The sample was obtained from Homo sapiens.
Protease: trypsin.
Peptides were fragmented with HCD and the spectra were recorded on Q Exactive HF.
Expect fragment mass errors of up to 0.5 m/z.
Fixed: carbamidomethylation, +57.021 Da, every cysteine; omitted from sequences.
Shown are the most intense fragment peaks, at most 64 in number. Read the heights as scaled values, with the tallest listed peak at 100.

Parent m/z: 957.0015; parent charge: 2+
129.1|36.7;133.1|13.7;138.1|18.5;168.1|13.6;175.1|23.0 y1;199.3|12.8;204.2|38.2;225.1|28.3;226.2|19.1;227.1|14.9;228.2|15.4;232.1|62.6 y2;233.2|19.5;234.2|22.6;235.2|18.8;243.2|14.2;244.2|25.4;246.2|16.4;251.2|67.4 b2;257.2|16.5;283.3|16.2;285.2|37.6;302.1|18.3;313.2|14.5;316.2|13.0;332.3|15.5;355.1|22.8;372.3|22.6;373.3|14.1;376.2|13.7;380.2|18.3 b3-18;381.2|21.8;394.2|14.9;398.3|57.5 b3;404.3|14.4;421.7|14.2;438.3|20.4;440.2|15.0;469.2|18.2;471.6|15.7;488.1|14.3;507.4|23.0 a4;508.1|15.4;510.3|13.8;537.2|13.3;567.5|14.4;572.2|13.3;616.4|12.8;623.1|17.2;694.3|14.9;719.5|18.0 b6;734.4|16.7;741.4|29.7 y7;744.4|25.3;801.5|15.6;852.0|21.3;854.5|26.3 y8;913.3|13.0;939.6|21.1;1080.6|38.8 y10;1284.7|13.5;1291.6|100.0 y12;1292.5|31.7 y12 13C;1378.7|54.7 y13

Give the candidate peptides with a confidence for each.
LHFHSPNPEIPALLDGR [0.99]

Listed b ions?
b2, b3 and b6.